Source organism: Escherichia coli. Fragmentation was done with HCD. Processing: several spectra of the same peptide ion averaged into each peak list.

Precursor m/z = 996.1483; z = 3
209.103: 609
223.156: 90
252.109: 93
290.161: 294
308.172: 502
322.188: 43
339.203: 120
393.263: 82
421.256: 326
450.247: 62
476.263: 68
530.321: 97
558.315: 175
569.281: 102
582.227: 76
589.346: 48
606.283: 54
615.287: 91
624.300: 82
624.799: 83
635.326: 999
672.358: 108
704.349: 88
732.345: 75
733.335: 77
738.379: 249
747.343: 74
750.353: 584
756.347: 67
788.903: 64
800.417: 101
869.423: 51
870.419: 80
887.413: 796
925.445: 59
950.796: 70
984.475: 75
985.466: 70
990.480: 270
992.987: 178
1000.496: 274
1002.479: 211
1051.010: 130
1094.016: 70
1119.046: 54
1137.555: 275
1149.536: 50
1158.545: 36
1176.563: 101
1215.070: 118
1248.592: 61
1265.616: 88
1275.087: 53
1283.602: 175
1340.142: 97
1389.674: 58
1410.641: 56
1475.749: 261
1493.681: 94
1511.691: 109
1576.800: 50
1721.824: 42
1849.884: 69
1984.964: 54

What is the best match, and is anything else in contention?
HAVIHNQSN[Deamidated]GSTYTPLQHIHN[Deamidated]GQGAFR (confidence 0.99)

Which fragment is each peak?
322.188 → y2
450.247 → y4
635.326 → y6
750.353 → y7
1000.496 → y9
1137.555 → y10
569.281 → y10++
1265.616 → y11
1475.749 → y13
738.379 → y13++
1576.800 → y14
788.903 → y14++
1984.964 → y18
992.987 → y18++
1094.016 → y20++
1215.070 → y22++
1283.602 → y23++
1340.142 → y24++
1389.674 → y25++
209.103 → b2
308.172 → b3
421.256 → b4
558.315 → b5
672.358 → b6
800.417 → b7
1002.479 → b9
1410.641 → b13
1511.691 → b14
756.347 → b14++
1721.824 → b16
1849.884 → b17
925.445 → b17++
1119.046 → b20++
1176.563 → b21++
1248.592 → y11-NH3
624.799 → y11-NH3++
1149.536 → y21-NH3++
1275.087 → y23-NH3++
290.161 → b3-H2O
615.287 → b12-H2O++
1493.681 → b14-H2O
747.343 → b14-H2O++
393.263 → a4
530.321 → a5
990.480 → precursor-NH3+++
252.109 → int(HN)
339.203 → int(PLQ)
476.263 → int(PLQH)
589.346 → int(PLQHI)

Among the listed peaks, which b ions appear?
b2, b3, b4, b5, b6, b7, b9, b13, b14, b16, b17, b20 and b21.

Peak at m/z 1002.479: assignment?
m/z 1002.479 = b9; the first 9 residues (HAVIHNQSN), charge 1+.

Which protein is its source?
2-oxoglutarate dehydrogenase E1 component (sucA, P0AFG3), residues 627 to 653.

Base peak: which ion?
Assignment for m/z 635.326: y6, i.e. the last 6 residues (GQGAFR), charge 1+.